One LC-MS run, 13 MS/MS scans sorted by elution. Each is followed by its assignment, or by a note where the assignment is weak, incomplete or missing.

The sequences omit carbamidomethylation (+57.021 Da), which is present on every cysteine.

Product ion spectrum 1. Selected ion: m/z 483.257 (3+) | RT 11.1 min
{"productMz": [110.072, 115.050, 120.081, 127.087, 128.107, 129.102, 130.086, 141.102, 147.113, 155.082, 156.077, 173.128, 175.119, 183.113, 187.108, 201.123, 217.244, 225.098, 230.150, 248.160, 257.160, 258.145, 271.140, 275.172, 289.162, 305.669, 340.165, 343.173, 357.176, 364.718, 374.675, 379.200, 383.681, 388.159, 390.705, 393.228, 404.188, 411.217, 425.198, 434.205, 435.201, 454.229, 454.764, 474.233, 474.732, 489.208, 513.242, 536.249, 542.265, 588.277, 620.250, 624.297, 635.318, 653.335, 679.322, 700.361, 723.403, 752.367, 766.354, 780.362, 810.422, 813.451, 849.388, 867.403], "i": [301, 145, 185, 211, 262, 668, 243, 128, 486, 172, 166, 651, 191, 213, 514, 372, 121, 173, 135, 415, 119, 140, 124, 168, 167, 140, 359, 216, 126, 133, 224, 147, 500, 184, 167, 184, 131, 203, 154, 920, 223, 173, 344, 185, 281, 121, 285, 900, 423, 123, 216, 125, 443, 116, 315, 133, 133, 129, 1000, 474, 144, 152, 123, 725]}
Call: AKK(+114.04)EELVTCQK
Posterior probability: 60%
Runners-up: AK(+114.04)KEELVTCQK (35%)
Peak assignments for the leading candidate:
129.10 → y1-H2O
130.09 → y1-NH3
147.11 → y1
183.11 → b2-NH3
257.16 → y2-H2O
258.15 → y2-NH3
275.17 → y2
435.20 → y3
536.25 → y4
635.32 → y5
700.36 → b5
813.45 → b6
Probable second peptide in the scan: VTSHYMTK (2+, m/z 483.74): b2 201.12, y2 248.16, y3 379.20, y4 542.27, b5 588.28, y5 679.32, y6 766.35, y7 867.40

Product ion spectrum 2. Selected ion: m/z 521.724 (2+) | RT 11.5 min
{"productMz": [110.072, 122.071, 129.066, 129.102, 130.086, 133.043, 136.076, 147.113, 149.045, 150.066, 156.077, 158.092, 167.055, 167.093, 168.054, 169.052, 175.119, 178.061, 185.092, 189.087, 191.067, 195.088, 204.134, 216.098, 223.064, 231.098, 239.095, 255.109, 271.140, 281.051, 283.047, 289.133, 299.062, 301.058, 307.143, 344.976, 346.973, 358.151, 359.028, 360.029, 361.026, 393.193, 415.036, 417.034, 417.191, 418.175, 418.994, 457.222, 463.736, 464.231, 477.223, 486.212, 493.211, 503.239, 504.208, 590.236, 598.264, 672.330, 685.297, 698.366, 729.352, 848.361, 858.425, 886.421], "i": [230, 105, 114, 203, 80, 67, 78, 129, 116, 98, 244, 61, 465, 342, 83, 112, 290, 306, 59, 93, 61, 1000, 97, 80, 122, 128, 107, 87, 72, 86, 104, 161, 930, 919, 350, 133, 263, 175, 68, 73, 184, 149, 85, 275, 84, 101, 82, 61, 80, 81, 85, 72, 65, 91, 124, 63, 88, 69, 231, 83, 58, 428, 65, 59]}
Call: GHYSYQCK
Posterior probability: 99%
Peak assignments:
110.07 → imm. H
129.10 → y1-H2O
130.09 → y1-NH3
133.04 → imm. C(cam)
136.08 → imm. Y
147.11 → y1
167.09 → a2
195.09 → b2
289.13 → y2-H2O
307.14 → y2
358.15 → b3
417.19 → y3-H2O
418.18 → y3-NH3
493.21 → y7++
590.24 → b5-H2O
598.26 → y4
685.30 → y5
848.36 → y6

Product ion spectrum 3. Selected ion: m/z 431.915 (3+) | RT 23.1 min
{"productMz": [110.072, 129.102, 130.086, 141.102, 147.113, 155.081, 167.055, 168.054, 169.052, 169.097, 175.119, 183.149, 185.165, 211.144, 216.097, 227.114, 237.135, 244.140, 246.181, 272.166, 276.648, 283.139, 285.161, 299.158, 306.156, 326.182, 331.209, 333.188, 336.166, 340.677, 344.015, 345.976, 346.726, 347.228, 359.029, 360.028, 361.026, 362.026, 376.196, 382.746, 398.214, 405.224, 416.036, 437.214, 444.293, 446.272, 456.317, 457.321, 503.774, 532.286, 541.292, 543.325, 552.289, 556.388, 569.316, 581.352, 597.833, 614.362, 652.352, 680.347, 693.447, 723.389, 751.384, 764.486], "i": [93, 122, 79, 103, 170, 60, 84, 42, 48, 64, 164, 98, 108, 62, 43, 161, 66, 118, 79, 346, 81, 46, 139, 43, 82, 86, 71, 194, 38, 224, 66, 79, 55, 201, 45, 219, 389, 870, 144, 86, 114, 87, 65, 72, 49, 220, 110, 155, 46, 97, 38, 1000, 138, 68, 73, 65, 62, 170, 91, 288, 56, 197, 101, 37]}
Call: VIEEK(+114.04)HIGVR
Posterior probability: 90%
Peak assignments:
110.07 → imm. H
175.12 → y1
185.17 → a2
331.21 → y3
444.29 → y4
532.29 → y8-H2O++
541.29 → y8++
581.35 → y5
597.83 → y9++
Probable second peptide in the scan: SRPGPGQAPLSAR (3+, m/z 431.91): b2 244.14, y3 333.19, b4 398.21, y4 446.27, y5 543.33, b6 552.29, y6 614.36, b7 680.35, b8 751.38

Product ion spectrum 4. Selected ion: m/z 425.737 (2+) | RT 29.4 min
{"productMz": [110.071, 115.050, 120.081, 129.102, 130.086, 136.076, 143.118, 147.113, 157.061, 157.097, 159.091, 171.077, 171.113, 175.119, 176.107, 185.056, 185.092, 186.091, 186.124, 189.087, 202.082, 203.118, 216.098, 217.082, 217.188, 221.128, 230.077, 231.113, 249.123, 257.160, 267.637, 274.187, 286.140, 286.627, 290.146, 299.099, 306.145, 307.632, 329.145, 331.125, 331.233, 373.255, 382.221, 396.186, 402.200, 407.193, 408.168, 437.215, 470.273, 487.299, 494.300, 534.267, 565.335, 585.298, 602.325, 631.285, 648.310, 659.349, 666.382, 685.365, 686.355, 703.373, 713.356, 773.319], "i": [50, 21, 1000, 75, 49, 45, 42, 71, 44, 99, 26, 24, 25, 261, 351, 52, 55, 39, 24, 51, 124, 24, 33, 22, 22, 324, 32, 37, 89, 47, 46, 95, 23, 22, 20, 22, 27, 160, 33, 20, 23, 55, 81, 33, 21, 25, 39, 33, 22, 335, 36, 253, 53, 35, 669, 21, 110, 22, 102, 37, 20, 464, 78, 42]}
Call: SPTAYAIK
Posterior probability: 90%
Peak assignments:
129.10 → y1-H2O
130.09 → y1-NH3
136.08 → imm. Y
147.11 → y1
157.10 → a2
185.09 → b2
286.14 → b3
331.23 → y3
382.22 → y7++
494.30 → y4
565.34 → y5
666.38 → y6
686.36 → b7-H2O

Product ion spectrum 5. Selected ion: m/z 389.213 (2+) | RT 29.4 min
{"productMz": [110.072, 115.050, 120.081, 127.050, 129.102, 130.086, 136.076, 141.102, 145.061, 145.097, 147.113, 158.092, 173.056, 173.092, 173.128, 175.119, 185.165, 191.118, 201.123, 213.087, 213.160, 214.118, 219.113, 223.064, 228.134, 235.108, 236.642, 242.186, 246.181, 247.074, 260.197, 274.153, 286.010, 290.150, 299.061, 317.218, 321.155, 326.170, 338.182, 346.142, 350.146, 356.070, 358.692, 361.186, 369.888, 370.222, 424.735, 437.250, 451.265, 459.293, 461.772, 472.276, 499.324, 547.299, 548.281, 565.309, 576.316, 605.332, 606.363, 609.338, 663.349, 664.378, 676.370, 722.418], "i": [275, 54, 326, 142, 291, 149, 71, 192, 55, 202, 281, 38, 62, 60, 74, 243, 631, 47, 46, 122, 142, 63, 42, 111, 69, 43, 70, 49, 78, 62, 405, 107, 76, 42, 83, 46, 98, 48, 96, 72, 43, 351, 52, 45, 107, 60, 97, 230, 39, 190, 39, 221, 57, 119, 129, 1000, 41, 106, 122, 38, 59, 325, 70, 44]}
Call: TADMVLK
Posterior probability: 90%
Peak assignments:
129.10 → y1-H2O
130.09 → y1-NH3
145.10 → a2
147.11 → y1
173.09 → b2
242.19 → y2-H2O
260.20 → y2
605.33 → y5
676.37 → y6

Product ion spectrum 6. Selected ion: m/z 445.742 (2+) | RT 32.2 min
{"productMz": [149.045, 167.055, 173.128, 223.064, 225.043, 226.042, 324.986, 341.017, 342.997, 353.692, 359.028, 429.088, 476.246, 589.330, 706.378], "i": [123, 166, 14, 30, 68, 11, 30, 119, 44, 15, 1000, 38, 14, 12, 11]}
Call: GMLLSGGQK
Posterior probability: 90%
Peak assignments:
476.25 → y5
589.33 → y6

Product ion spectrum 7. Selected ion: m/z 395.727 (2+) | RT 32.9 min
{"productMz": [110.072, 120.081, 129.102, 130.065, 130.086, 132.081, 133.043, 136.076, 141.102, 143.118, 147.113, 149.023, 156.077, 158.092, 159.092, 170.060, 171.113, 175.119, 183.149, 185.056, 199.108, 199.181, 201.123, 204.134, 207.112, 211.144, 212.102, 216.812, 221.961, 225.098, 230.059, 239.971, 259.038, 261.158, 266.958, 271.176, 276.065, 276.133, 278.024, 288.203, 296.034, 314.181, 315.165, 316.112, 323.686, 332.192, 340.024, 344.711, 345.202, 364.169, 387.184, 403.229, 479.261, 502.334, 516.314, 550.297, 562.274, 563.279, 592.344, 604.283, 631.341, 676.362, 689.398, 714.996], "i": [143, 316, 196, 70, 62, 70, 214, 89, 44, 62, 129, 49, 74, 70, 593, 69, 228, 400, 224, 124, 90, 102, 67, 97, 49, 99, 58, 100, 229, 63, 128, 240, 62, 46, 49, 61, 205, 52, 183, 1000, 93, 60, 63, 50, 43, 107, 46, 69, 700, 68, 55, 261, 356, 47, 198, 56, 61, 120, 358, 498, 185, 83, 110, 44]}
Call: TPLFQGK
Posterior probability: 99%
Peak assignments:
120.08 → imm. F
129.10 → y1-H2O
130.09 → y1-NH3
147.11 → y1
171.11 → a2
199.11 → b2
204.13 → y2
314.18 → y3-H2O
315.17 → y3-NH3
332.19 → y3
345.20 → y6++
479.26 → y4
592.34 → y5
689.40 → y6

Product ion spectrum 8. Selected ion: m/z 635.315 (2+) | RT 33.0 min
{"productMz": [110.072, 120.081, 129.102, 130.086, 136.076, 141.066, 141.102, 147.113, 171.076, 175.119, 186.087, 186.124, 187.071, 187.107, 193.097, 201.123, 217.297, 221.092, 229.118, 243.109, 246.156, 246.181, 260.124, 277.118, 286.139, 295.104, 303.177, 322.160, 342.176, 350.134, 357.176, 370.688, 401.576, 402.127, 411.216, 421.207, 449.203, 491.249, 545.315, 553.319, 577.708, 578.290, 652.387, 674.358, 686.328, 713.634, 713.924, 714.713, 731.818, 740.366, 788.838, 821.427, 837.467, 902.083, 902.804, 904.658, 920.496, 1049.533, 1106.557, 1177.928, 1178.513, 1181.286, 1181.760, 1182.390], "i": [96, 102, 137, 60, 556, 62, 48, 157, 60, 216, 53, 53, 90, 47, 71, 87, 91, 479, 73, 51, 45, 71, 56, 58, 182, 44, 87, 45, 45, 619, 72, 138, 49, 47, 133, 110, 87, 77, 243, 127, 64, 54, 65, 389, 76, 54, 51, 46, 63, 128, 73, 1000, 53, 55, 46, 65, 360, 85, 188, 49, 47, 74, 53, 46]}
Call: YGEVFEK(+114.04)QR
Posterior probability: 99%
Peak assignments:
120.08 → imm. F
136.08 → imm. Y
175.12 → y1
187.07 → int GE
193.10 → a2
201.12 → int EV-CO
221.09 → b2
229.12 → int EV
277.12 → int FE
286.14 → int GEV
303.18 → y2
350.13 → b3
411.22 → y5++
421.21 → a4
449.20 → b4
545.32 → y3
674.36 → y4
821.43 → y5
920.50 → y6
1049.53 → y7
1106.56 → y8

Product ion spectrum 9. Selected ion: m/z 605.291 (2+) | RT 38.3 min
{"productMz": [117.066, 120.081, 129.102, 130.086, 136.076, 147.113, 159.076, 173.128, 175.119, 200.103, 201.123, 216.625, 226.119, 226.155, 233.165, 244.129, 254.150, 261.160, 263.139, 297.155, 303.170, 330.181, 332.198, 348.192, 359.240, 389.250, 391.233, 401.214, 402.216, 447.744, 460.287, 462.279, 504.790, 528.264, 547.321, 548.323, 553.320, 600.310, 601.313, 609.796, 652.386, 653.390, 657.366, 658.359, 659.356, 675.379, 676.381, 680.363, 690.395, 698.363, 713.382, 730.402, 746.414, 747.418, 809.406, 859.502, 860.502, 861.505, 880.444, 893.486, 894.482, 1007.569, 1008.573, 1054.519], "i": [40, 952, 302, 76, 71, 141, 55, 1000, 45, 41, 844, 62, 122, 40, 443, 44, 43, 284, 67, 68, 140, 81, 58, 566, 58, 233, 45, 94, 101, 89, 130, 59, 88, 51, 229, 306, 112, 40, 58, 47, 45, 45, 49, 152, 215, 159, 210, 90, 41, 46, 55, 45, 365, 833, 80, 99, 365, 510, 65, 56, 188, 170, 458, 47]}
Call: ASGNAEADAYLK
Posterior probability: 90%
Peak assignments:
129.10 → y1-H2O
130.09 → y1-NH3
136.08 → imm. Y
147.11 → y1
159.08 → b2
680.36 → y6
809.41 → y7
880.44 → y8

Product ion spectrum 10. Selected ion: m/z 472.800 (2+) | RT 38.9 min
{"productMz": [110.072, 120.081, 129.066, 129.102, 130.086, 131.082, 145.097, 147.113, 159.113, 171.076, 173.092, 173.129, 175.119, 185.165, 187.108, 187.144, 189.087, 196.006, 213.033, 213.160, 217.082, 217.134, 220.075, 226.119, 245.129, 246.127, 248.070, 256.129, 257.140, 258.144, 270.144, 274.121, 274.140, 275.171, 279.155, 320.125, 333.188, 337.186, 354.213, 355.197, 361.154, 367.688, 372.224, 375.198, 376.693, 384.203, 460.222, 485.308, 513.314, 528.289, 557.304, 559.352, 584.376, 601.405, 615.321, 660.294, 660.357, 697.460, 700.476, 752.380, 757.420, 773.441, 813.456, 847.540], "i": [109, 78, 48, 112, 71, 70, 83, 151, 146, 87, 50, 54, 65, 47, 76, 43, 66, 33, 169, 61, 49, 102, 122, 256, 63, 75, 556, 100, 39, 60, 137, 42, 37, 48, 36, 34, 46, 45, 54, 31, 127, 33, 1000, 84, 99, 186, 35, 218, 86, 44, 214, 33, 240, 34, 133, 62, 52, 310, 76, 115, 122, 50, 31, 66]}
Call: PFVK(+114.04)LVK
Posterior probability: 90%
Peak assignments:
120.08 → imm. F
129.10 → y1-H2O
130.09 → y1-NH3
147.11 → y1
217.13 → a2
245.13 → b2
584.38 → y4-NH3
601.41 → y4
700.48 → y5
847.54 → y6
Probable second peptide in the scan: SCIVLPQK (2+, m/z 472.77): b2 248.07, y2 275.17, b3 361.15, y3 372.22, b4 460.22, y4 485.31, y6 697.46

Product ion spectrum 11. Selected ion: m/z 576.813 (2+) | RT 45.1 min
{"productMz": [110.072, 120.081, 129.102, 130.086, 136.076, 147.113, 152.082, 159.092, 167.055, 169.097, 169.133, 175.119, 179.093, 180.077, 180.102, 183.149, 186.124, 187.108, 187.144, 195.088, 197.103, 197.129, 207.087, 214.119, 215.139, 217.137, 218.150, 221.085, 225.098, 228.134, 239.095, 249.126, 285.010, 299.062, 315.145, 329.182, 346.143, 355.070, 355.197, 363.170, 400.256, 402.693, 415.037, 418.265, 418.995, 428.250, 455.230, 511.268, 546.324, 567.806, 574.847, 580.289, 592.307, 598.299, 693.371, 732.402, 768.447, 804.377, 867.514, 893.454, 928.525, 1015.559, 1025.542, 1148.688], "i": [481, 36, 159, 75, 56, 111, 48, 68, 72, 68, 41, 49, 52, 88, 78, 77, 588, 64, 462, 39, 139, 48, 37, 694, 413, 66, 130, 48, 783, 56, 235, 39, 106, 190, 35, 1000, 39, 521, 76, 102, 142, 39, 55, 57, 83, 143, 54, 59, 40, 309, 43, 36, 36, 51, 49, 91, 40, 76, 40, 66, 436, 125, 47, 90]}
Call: HSPVWQSIAK
Posterior probability: 99%
Peak assignments:
110.07 → imm. H
129.10 → y1-H2O
130.09 → y1-NH3
147.11 → y1
159.09 → imm. W
197.10 → a2
207.09 → b2-H2O
218.15 → y2
225.10 → b2
329.18 → int QSI
400.26 → y4-H2O
402.69 → b7-H2O++
418.27 → y4
511.27 → int PVWQ
546.32 → y5
567.81 → precursor-H2O++
598.30 → int PVWQS
732.40 → y6
804.38 → b7-H2O
928.53 → y8
1015.56 → y9

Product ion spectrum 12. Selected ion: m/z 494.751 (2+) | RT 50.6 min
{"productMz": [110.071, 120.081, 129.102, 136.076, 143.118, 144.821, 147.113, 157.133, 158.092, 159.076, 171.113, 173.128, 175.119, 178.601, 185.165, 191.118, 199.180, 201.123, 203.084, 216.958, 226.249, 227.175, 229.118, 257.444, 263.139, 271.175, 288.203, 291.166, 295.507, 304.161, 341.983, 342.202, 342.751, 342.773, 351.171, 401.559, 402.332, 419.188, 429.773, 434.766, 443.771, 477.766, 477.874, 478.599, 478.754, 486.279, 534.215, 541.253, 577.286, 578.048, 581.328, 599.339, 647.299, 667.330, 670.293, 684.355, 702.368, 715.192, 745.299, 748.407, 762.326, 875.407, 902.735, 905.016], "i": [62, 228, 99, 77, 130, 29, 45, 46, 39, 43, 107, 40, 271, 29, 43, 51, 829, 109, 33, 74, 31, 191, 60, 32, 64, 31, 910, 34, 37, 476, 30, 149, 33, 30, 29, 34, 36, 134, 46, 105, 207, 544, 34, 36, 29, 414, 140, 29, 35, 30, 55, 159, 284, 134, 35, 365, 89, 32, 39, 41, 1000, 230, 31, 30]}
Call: LLDIDDER
Posterior probability: 99%
Peak assignments:
158.09 → y1-NH3
175.12 → y1
199.18 → a2
201.12 → int LD-CO
227.18 → b2
229.12 → int LD
304.16 → y2
342.20 → b3
419.19 → y3
534.22 → y4
647.30 → y5
667.33 → b6-H2O
745.30 → y6-NH3
762.33 → y6
875.41 → y7

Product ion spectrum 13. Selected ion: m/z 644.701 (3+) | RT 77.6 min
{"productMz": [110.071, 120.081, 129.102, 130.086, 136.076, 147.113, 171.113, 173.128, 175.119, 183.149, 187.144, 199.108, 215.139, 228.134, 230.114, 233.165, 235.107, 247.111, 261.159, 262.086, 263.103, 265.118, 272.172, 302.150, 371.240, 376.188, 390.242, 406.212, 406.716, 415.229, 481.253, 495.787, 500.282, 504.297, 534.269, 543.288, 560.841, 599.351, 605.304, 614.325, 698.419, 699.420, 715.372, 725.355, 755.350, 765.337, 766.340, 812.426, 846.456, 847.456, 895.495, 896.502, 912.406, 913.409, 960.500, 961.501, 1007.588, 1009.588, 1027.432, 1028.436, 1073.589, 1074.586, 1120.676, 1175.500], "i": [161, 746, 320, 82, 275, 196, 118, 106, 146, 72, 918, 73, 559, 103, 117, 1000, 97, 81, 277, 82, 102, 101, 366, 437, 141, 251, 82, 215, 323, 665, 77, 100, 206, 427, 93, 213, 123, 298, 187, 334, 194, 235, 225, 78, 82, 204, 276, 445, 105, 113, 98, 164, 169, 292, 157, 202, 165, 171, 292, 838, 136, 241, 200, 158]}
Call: KLSLLHSIDLPTAGAPGGGK
Posterior probability: 90%
Peak assignments:
110.07 → imm. H
129.10 → y1-H2O
130.09 → y1-NH3
147.11 → y1
230.11 → int TAG
390.24 → b7++
406.72 → y10++
415.23 → y5
495.79 → b9-NH3++
504.30 → b9++
543.29 → y7
560.84 → b10++
614.33 → y8
715.37 → y9
812.43 → y10
1007.59 → b9
1120.68 → b10
Probable second peptide in the scan: LFDFCAQCVK (2+, m/z 644.30): b2 261.16, b3 376.19, y3 406.21, y4 534.27, y5 605.30, y6 765.34, y7 912.41, y8 1027.43

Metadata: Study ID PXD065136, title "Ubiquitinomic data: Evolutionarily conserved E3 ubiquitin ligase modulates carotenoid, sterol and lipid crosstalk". The biological source of the sample is Phaffia rhodozyma. Conditions of this sample: strain: CBS 6938; genotype: wild type; material: cells; time: 12 h culture; extract: K-ε-GG ubiquitin remnant peptide enrichment. Peptides were generated by digestion with trypsin. These are HCD spectra acquired on Q Exactive HF-X.